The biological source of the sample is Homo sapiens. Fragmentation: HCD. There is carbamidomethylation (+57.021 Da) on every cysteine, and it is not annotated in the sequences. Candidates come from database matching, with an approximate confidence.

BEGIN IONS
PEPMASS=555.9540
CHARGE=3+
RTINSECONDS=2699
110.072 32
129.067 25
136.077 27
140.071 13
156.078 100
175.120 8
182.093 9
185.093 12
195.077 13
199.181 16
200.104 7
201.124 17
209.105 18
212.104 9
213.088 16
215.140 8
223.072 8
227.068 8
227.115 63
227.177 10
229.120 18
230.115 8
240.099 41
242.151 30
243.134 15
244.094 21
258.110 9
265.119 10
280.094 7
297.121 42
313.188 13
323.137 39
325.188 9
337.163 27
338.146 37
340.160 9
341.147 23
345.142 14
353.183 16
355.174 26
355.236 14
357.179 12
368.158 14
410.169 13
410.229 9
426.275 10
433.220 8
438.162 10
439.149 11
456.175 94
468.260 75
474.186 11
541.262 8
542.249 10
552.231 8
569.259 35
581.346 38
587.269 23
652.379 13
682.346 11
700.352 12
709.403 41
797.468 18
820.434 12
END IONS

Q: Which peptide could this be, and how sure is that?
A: ETQDLIEQGALLQAH [0.99]

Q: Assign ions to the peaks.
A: {"y1 +H": 156.078, "y2 +A": 227.115, "y3 +Q": 355.174, "y4 +L": 468.260, "y5 +L": 581.346, "y6 +A": 652.379, "y7 +G": 709.403, "b4": 474.186, "b5 +L": 587.269, "b6 +I": 700.352, "y2-H2O": 209.105, "y3-H2O": 337.163, "y3-NH3": 338.146, "y8-NH3": 820.434, "b2-H2O": 213.088, "b3-H2O": 341.147, "b4-H2O": 456.175, "b5-H2O": 569.259, "b6-H2O": 682.346, "int(GA)": 129.067, "int(LI-CO)": 199.181, "int(QA)": 200.104, "int(DL-CO)": 201.124, "int(TQ-H2O)": 212.104, "int(IE-CO)": 215.140, "int(LI)": 227.177, "int(DL)": 229.120, "int(TQ)": 230.115, "int(EQ-H2O)": 240.099, "int(LQ)": 242.151, "int(IE)": 243.134, "int(QD)": 244.094, "int(EQ)": 258.110, "int(LQA)": 313.188, "int(TQD)": 345.142, "int(LLQ)": 355.236, "int(QDL)": 357.179, "int(ALLQ)": 426.275, "imm(H)": 110.072}

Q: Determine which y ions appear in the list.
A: y1, y2, y3, y4, y5, y6 and y7.

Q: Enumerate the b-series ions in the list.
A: b4, b5 and b6.

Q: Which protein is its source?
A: Exocyst complex component 3 (EXOC3, O60645), residues 128 to 142.